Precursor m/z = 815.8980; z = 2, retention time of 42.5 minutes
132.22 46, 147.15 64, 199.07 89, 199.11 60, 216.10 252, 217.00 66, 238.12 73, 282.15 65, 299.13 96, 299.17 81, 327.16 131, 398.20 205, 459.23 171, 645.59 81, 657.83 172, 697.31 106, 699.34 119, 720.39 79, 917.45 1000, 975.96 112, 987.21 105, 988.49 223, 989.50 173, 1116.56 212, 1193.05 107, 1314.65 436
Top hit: NTTPTGAAPPAGMTSTR (highly likely, 90%)
Monoisotopic mass: 1629.7781 Da
Error: +2.1 ppm
Share of listed intensity explained: 71%
Cleavages seen: 4 of 16
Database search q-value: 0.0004
Species: Mus musculus
Observed mass: 1629.781 Da
Peak labels: 917.45 is y9; 459.23 is y9^2; 988.49 is y10 +A; 1314.65 is y14; 657.83 is y14^2; 216.10 is b2 +NT; 699.34 is y15-H2O^2; 199.07 is b2-NH3; 299.13 is b3-H2O; 697.31 is b8-NH3; 199.11 is int(TP); 327.16 is int(PTGA); 398.20 is int(PTGAA)

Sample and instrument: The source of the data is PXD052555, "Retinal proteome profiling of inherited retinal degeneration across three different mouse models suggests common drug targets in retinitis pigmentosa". Organism(s): Mus musculus. Proteins were cut into peptides with trypsin. Acquisition details: instrument Q Exactive, fragmentation HCD.